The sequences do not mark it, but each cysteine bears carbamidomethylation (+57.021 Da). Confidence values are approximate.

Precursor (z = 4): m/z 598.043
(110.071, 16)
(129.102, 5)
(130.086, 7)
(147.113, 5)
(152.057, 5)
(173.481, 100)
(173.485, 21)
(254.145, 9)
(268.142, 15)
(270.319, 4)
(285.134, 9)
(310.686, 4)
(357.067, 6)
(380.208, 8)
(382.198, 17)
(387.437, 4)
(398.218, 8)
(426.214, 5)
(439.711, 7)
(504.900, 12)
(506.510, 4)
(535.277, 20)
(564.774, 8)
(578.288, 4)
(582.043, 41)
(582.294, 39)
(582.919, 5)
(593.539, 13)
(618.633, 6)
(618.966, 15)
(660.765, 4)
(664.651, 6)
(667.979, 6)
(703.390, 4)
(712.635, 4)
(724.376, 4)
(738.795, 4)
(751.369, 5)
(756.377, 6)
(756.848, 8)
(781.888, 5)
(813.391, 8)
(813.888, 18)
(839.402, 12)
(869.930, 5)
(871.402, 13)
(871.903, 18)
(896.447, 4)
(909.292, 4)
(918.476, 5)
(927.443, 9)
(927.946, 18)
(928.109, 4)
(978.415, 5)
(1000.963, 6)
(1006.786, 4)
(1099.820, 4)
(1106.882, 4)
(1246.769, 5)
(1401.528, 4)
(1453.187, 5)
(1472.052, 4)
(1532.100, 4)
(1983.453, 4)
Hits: {"HFLHLDDFSRDELLDM[Oxidation]LEK": 0.99}
Modifications: oxidation on M16
Monoisotopic mass: 2388.1420 Da
Explained intensity: 59%
Bonds covered: 13 of 18
Protein: ornithine carbamoyltransferase (CHLRE_12g489700v5, A8ILJ9)
Location: 60-78
Observed mass: 2388.143 Da
Assigned peaks: 110.071 (immonium H), 129.102 (y1-H2O), 130.086 (y1-NH3), 147.113 (y1), 268.142 (b4++), 285.134 (b2), 380.208 (b3-H2O), 382.198 (b6++), 398.218 (b3), 439.711 (b7++), 504.900 (b12+++), 535.277 (b4), 582.043 (p-CH4SO++++), 582.294 (p-CH4SO++++ M+1), 593.539 (p-H2O++++), 618.633 (b15+++), 618.966 (y15+++), 664.651 (y16+++), 724.376 (y12-CH4SO++), 751.369 (y18+++), 756.377 (y12++), 756.848 (b12++), 781.888 (y13-CH4SO++), 813.391 (b13++), 813.888 (y13++), 839.402 (y14-CH4SO++), 869.930 (b14++), 871.402 (y14++), 871.903 (y14++ M+1), 927.443 (b15++), 927.946 (y15++), 1000.963 (b16++)

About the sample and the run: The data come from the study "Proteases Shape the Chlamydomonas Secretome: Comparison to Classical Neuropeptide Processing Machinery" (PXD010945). Sample species: Chlamydomonas reinhardtii. Sample details: material: soluble secretome of mating gametes; extract: SDS-PAGE gel slice, tryptic digest. The digest was prepared with trypsin. The peptide ions were fragmented by HCD; the mass spectrometer was Orbitrap Fusion.